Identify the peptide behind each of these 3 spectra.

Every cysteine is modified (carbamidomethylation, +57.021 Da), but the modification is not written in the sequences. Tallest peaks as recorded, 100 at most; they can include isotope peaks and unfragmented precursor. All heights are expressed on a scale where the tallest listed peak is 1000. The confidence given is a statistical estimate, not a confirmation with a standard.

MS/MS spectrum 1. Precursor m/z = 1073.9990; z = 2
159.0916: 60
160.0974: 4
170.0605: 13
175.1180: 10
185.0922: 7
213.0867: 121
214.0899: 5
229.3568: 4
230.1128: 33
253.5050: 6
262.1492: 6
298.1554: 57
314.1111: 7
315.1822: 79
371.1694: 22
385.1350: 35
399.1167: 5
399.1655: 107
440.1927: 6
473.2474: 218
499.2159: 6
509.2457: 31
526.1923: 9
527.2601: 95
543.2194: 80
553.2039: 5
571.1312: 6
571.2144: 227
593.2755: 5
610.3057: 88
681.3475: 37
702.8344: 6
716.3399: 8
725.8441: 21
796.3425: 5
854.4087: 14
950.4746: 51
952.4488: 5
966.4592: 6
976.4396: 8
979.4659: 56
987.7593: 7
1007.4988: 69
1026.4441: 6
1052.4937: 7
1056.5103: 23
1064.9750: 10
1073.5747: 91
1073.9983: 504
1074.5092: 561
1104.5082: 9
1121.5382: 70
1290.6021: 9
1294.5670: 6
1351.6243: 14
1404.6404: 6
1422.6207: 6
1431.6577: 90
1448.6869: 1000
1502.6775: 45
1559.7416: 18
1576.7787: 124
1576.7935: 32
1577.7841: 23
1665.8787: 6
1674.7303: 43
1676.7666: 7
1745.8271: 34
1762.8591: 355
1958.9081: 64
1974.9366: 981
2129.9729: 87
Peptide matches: {"GDPDWKPTENGPTAAHPNSR": 0.99}
PTMs: none
Chemical formula: C91H135N29O32
Theoretical neutral mass: 2145.9828 Da
Fragment ions: imm(W) = 159.09, y1 = 175.12, internal DP-28 = 185.09, internal DP = 213.09, internal DP 13C = 214.09, y2 = 262.15, internal WK = 315.18, b4 = 385.14, internal PDW = 399.17, y4 = 473.25, internal PTENG = 499.22, internal PDWK = 527.26, a5 = 543.22, b5-18 = 553.20, b5 = 571.21, y5-17 = 593.28, y5 = 610.31, y6 = 681.35, y14-17^2 = 716.34, y9 = 950.47, y18-17^2 = 979.47, y10 = 1007.50, b9 = 1026.44, parent^2 = 1074.00, parent^2 13C = 1074.51, y11-17 = 1104.51, y11 = 1121.54, b12 = 1294.57, y13 = 1351.62, y14-17 = 1431.66, y14 = 1448.69, y15-17 = 1559.74, y15 = 1576.78, y15 13C = 1577.78, b16 = 1674.73, y16-17 = 1745.83, y16 = 1762.86, y18 = 1974.94

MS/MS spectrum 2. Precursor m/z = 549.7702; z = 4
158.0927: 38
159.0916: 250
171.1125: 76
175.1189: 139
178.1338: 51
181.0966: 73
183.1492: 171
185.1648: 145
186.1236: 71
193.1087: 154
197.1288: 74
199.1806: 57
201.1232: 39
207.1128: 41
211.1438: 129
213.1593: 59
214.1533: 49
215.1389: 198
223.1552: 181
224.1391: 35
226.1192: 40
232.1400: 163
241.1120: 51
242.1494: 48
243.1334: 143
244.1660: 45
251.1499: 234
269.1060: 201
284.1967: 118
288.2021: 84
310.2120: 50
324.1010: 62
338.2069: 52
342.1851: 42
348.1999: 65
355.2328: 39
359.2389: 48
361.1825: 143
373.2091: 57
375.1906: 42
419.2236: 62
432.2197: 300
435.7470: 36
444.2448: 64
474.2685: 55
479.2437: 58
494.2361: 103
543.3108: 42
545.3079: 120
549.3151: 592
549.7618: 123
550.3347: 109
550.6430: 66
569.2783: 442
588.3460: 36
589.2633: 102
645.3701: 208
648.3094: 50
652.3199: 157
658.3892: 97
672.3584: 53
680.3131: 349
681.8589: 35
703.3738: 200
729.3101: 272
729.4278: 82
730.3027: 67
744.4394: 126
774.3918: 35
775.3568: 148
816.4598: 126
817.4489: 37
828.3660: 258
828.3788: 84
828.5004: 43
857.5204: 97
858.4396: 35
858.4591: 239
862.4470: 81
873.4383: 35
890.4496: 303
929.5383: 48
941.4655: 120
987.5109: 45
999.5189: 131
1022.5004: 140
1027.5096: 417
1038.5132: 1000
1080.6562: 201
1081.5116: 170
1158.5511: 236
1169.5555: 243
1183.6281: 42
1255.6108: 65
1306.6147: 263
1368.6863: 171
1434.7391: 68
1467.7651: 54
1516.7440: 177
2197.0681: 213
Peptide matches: {"HLENWPLHMPIVCHAEGR": 0.99}
PTMs: only the fixed ones
Chemical formula: C97H146N30O25S2
Theoretical neutral mass: 2195.0517 Da
Fragment ions: y1-17 = 158.09, imm(W) = 159.09, y1 = 175.12, y3^2 = 181.10, internal PL-28 = 183.15, internal IV-28 = 185.16, internal PL = 211.14, internal IV = 213.16, internal LE-28 = 215.14, a2 = 223.16, y2 = 232.14, internal HM-28 = 241.11, internal LE = 243.13, b2 = 251.15, internal HM = 269.11, internal PIV = 310.21, internal MPI = 342.19, internal PLH = 348.20, y3 = 361.18, y4 = 432.22, internal PLHM = 479.24, b4 = 494.24, y5 = 569.28, a5 = 652.32, b5 = 680.31, y6 = 729.31, y7 = 828.38, b7 = 890.45, y8 = 941.47, a8 = 999.52, b8 = 1027.51, y9 = 1038.51, b9 = 1158.55, y10 = 1169.56, b10 = 1255.61, y11 = 1306.61, b11 = 1368.69, b12 = 1467.77, y13 = 1516.74

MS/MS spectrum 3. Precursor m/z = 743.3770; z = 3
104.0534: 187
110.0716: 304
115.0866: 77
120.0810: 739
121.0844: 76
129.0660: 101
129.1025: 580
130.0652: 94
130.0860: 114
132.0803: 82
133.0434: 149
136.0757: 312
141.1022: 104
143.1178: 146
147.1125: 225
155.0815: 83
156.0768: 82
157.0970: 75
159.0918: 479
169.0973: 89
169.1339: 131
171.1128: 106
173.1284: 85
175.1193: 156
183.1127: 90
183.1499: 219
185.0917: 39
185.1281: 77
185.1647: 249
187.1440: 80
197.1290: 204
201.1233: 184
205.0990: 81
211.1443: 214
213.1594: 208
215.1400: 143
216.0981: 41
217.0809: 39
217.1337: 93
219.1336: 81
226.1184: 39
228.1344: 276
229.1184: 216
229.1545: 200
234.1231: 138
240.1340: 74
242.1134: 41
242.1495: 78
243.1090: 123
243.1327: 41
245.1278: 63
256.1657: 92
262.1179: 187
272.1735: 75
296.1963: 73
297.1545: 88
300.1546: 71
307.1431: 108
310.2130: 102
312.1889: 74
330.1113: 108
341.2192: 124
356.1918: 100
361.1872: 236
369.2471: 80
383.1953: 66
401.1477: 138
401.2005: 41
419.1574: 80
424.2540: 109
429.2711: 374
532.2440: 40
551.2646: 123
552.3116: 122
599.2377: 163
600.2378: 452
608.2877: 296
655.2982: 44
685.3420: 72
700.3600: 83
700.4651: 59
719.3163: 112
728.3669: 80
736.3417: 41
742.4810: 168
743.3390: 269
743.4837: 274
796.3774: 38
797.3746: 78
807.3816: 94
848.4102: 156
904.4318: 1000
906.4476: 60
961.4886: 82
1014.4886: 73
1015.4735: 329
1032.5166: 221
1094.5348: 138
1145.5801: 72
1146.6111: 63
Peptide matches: {"IDMTAPVLNQIQPAQGPFCK": 0.99}
PTMs: only the fixed ones
Chemical formula: C98H158N26O29S2
Theoretical neutral mass: 2227.1129 Da
Fragment ions: imm(M) = 104.05, imm(F) = 120.08, imm(F) 13C = 121.08, y1-18 = 129.10, y1-17 = 130.09, imm(C(cam)) = 133.04, y1 = 147.11, a2 = 201.12, b2 = 229.12, internal QPA = 297.15, y2 = 307.14, internal PVL = 310.21, internal LNQ = 356.19, internal DMTA = 419.16, internal PVLN = 424.25, b5 = 532.24, y4 = 551.26, internal PVLNQ = 552.31, y5 = 608.29, y6-17 = 719.32, b7 = 728.37, y6 = 736.34, y7 = 807.38, y8 = 904.43, y9-17 = 1015.47, y10 = 1145.58

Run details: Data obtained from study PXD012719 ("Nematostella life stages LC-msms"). The material is from Nematostella vectensis. Enzyme used for proteolysis: trypsin. Acquisition was done on Q Exactive. Processing: isotope clusters collapsed and converted to charge 1; other peaks left as measured.